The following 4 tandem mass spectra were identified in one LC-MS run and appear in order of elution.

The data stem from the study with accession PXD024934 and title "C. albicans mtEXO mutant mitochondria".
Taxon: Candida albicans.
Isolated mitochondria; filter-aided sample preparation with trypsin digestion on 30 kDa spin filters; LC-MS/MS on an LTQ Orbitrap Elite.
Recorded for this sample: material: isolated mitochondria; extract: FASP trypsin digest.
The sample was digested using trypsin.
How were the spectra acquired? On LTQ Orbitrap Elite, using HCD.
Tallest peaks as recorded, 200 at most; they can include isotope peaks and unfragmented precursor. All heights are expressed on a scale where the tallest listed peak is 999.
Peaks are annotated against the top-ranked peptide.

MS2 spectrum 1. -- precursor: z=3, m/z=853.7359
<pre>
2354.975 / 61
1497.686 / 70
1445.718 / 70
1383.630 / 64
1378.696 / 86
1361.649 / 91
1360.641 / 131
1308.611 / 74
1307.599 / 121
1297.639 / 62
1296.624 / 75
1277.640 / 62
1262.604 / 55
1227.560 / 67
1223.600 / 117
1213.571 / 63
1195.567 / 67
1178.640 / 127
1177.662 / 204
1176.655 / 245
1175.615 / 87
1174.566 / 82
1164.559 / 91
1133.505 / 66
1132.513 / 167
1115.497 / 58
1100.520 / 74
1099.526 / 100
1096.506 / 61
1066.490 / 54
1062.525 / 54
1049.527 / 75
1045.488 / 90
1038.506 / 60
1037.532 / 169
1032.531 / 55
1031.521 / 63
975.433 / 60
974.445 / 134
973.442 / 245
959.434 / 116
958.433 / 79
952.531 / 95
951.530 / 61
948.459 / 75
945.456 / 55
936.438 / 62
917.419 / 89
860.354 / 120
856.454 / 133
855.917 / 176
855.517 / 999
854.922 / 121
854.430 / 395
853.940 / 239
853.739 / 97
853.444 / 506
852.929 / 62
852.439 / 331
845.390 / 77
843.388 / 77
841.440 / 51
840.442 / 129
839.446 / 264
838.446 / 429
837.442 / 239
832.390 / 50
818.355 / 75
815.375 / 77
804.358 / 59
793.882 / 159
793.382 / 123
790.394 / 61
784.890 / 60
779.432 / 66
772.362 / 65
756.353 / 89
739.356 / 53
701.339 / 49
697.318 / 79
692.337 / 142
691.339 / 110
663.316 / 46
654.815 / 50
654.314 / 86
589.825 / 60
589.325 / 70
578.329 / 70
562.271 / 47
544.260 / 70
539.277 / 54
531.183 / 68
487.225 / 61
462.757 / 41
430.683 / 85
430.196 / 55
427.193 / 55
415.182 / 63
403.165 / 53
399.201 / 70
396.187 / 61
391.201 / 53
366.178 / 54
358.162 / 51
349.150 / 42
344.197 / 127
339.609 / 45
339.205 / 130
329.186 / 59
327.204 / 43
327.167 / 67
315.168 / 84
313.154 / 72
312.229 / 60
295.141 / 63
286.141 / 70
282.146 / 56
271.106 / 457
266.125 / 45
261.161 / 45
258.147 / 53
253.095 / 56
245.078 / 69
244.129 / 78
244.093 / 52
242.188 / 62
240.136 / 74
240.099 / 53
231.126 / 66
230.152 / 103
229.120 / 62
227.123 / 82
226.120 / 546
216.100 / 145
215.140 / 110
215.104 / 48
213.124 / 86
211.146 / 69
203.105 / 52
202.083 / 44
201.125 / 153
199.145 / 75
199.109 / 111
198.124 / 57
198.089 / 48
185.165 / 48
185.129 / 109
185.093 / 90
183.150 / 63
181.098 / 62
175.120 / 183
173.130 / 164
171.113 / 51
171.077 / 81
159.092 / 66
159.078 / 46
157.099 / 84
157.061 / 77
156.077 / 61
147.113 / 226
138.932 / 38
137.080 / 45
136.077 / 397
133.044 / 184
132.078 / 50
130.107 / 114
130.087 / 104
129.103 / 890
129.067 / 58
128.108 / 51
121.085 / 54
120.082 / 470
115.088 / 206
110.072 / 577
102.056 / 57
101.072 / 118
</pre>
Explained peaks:
271.106: y2 +HD
399.201: y3 +K
756.353: y6 +DEL
1099.526: y9 +TEL
1213.571: y10 +N
1360.641: y11 +F
793.382: y13^2 +PQ
202.083: b2 +SN
860.354: b7
430.683: b7^2
973.442: b8 +L
487.225: b8^2
845.390: b14^2
959.434: b16^2 +LD
253.095: y2-H2O
1195.567: y10-H2O
1227.560: y20-NH3^2
313.154: b3-NH3
427.193: b4-H2O
339.205: int(LPQ)
358.162: int(ELD)
366.178: int(DHL)
531.183: int(DYDH)
101.072: Imm-Q
102.056: Imm-E
110.072: Imm-H
120.082: Imm-F
136.077: Imm-Y
121.085: Imm-F isotope
137.080: Imm-Y isotope
793.882: y13^2 isotope
974.445: b8 isotope
1100.520: y9 isotope
1361.649: y11 isotope
Plausible peptides:
1. SNKDYDHLPQFNTELDELKHD selected as M+1 (99%)

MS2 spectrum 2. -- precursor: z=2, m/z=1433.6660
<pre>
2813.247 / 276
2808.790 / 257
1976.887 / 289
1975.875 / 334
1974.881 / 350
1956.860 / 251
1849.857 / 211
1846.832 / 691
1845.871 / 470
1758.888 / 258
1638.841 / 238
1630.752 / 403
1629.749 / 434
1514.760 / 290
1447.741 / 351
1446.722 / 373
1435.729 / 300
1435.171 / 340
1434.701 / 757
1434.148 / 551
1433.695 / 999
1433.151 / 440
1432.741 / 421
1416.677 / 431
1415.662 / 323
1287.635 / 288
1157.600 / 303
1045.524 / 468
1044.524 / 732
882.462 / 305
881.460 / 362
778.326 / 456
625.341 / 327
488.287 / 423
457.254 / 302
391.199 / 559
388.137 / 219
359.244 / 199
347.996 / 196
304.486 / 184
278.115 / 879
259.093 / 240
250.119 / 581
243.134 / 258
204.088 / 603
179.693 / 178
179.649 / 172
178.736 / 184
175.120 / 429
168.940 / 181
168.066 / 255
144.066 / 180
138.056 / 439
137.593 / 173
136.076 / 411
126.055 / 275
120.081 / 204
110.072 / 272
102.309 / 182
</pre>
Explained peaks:
175.120: y1 +R
359.244: y3 +AI
488.287: y4 +E
625.341: y5 +H
881.460: y8 +ANA
1044.524: y9 +Y
1157.600: y10 +I
1514.760: y13 +VEE
1845.871: y16 +SED
1974.881: y17 +E
278.115: b2 +NY
391.199: b3 +I
778.326: b6 +EEE
250.119: a2
1433.151: precursor^2
243.134: int(IE)
259.093: int(EE)
388.137: int(EEE)
110.072: Imm-H
136.076: Imm-Y
882.462: y8 isotope
1045.524: y9 isotope
1975.875: y17 isotope
1976.887: y17 2nd isotope
Plausible peptides:
1. NYIEEEIESEDVEEIYANAHEAIR selected as M+1 (99%)

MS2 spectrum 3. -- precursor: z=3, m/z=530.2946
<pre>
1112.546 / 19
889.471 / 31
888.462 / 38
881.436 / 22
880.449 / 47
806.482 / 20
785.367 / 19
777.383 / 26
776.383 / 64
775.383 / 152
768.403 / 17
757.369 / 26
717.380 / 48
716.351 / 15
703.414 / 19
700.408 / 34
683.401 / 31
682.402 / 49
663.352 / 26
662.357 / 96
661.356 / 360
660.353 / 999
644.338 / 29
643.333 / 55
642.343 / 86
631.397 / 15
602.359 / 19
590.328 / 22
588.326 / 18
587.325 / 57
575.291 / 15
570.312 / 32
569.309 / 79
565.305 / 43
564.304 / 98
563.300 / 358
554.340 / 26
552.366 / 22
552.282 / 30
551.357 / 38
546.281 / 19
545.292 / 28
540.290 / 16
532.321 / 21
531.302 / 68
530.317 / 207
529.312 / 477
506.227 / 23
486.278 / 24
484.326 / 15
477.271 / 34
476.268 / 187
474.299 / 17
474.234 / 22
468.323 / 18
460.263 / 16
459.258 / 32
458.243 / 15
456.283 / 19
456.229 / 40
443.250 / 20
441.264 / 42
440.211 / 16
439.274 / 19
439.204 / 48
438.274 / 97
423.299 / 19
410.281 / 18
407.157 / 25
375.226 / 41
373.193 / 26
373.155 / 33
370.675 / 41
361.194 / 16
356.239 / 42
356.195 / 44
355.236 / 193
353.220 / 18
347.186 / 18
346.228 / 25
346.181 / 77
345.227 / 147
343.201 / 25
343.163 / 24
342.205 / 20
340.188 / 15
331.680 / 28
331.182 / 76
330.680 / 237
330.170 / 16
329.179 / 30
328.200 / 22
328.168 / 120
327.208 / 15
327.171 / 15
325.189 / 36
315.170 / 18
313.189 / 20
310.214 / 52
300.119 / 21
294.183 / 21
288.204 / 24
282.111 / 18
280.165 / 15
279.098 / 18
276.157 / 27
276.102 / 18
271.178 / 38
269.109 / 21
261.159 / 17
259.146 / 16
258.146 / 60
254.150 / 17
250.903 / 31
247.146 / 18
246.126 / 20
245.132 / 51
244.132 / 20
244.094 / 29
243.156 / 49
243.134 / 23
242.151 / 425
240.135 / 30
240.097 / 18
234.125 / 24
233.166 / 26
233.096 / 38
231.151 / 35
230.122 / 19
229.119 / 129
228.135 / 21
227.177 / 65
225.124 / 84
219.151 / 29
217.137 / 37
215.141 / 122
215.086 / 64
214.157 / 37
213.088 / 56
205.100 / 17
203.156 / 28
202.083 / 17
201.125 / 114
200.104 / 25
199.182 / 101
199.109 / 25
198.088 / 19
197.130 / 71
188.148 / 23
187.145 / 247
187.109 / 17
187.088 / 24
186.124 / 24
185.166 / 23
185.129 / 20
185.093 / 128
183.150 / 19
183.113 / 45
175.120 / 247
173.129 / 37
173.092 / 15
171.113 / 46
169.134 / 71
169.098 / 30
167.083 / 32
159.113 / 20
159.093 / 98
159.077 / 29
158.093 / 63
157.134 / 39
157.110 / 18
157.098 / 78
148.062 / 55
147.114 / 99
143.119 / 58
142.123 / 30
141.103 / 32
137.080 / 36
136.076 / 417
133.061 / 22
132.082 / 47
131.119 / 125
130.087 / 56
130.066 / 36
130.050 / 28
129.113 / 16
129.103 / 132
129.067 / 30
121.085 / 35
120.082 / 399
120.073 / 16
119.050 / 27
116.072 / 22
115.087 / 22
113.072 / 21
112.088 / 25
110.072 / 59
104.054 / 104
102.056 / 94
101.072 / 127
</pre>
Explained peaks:
175.120: y1 +R
288.204: y2 +I
345.227: y3 +G
476.268: y4 +M
563.300: y5 +S
660.353: y6 +P
330.680: y6^2
775.383: y7 +D
888.462: y8 +I
242.151: b2 +LQ
355.236: b3 +L
486.278: b4 +M
587.325: b5 +T
700.408: b6 +I
157.110: y1-H2O
158.093: y1-NH3
271.178: y2-NH3
328.200: y3-NH3
545.292: y5-H2O
642.343: y6-H2O
643.333: y6-NH3
757.369: y7-H2O
225.124: b2-NH3
569.309: b5-H2O
682.402: b6-H2O
214.157: a2
143.119: int(GI-CO)
157.098: int(PS-CO)
167.083: int(PS-H2O)
171.113: int(GI)
185.093: int(PS)
187.145: int(TI-CO)
197.130: int(TI-H2O)
199.182: int(II-CO)
201.125: int(ID-CO)
205.100: int(MT-CO)
213.088: int(DP)
215.086: int(MT-H2O)
215.141: int(TI)
217.137: int(LM-CO)
227.177: int(II)
229.119: int(ID)
233.096: int(MT)
245.132: int(LM)
276.102: int(SMG)
282.111: int(DPS-H2O)
300.119: int(DPS)
328.168: int(LMT-H2O)
342.205: int(IID)
346.181: int(LMT)
373.155: int(PSMG)
373.193: int(QLM)
443.250: int(TIID)
101.072: Imm-Q
104.054: Imm-M
112.088: Imm-R-NH3
129.113: Imm-R
188.148: int(TI-CO) isotope
230.122: int(ID) isotope
243.156: b2 isotope
331.182: y6^2 isotope
331.680: y6^2 2nd isotope
346.228: y3 isotope
347.186: int(LMT) isotope
356.239: b3 isotope
477.271: y4 isotope
564.304: y5 isotope
565.305: y5 2nd isotope
570.312: b5-H2O isotope
588.326: b5 isotope
644.338: y6-NH3 isotope
661.356: y6 isotope
662.357: y6 2nd isotope
683.401: b6-H2O isotope
776.383: y7 isotope
777.383: y7 2nd isotope
889.471: y8 isotope
Plausible peptides:
1. LQLMTIIDPSMGIR selected as M+1 (99%)

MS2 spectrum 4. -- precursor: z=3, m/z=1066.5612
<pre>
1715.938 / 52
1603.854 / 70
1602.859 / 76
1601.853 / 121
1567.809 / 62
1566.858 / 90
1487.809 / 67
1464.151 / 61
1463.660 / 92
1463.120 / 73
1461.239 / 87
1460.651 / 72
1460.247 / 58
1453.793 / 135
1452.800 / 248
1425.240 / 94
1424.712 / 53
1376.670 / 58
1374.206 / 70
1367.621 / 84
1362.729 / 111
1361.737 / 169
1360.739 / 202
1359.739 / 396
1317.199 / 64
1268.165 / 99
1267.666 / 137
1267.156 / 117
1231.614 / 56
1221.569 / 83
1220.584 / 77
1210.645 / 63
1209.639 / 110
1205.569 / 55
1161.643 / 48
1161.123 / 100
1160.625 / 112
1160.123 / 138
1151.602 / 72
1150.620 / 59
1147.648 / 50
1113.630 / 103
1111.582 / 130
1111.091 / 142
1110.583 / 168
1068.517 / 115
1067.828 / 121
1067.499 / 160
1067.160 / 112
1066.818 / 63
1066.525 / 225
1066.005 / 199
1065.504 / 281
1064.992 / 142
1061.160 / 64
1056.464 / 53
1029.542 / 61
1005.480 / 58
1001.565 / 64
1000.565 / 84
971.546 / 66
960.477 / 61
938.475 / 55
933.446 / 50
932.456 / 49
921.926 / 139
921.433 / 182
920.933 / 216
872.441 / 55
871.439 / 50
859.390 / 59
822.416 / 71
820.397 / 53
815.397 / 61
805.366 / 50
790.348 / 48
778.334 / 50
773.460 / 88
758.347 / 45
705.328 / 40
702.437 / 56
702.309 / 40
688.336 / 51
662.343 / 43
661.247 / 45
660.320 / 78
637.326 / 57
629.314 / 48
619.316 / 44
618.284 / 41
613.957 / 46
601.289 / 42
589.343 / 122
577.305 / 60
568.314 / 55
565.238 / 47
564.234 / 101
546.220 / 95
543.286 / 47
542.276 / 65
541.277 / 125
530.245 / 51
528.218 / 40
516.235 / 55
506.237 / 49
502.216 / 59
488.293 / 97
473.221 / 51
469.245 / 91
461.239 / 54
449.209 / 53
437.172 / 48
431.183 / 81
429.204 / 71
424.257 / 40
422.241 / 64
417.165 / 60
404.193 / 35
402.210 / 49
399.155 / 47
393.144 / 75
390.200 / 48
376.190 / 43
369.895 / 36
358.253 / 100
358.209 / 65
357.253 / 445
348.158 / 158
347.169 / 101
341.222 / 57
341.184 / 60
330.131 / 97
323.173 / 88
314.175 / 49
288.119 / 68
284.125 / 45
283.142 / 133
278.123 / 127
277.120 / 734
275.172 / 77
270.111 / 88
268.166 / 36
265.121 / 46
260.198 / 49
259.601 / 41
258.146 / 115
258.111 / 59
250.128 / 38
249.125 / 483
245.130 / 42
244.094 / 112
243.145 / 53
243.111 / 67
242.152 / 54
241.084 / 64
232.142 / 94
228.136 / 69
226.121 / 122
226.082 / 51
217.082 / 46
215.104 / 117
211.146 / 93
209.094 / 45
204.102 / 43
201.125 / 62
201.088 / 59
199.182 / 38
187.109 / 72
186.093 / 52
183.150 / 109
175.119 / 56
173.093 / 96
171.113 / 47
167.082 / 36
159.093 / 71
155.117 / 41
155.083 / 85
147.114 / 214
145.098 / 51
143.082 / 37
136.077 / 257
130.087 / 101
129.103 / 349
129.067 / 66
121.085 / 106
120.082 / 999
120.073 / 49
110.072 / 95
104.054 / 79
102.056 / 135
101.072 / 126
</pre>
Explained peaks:
147.114: y1 +K
260.198: y2 +L
357.253: y3 +P
488.293: y4 +M
589.343: y5 +T
702.437: y6 +I
773.460: y7 +A
1147.648: y11
1359.739: y13 +PD
1487.809: y14 +K
1601.853: y15 +N
971.546: y18^2 +NLI
1110.583: y20^2 +YD
1160.123: y21^2 +V
1209.639: y22^2 +V
1267.156: y23^2 +D
1374.206: y25^2 +DV
1460.247: y27^2 +AT
277.120: b2 +FE
348.158: b3 +A
449.209: b4 +T
564.234: b5 +D
778.334: b7 +VD
129.103: y1-H2O
130.087: y1-NH3
1151.602: y21-NH3^2
546.220: b5-H2O
859.390: b8-H2O
1463.660: b13-H2O
249.125: a2
145.098: int(AT-CO)
155.083: int(AT-H2O)
171.113: int(GL)
173.093: int(AT)
183.150: int(PL-CO)
187.109: int(DV-CO)
201.088: int(EA)
211.146: int(PL)
215.104: int(DV)
217.082: int(TD)
228.136: int(NL)
242.152: int(GLA)
243.145: int(NK)
270.111: int(ATD-H2O)
288.119: int(ATD)
330.131: int(DVD)
341.184: int(KPD)
393.144: int(YDN)
417.165: int(EATD)
102.056: Imm-E
104.054: Imm-M
120.082: Imm-F
136.077: Imm-Y
121.085: Imm-F isotope
250.128: a2 isotope
278.123: b2 isotope
358.253: y3 isotope
565.238: b5 isotope
1111.091: y20^2 isotope
1160.625: y21^2 isotope
1161.123: y21^2 2nd isotope
1267.666: y23^2 isotope
1268.165: y23^2 2nd isotope
1360.739: y13 isotope
1361.737: y13 2nd isotope
1362.729: y13 3rd isotope
1602.859: y15 isotope
1603.854: y15 2nd isotope
Plausible peptides:
1. FEATDVDVVYDNLINKPDFGGLAITMPLK selected as M+2 (99%)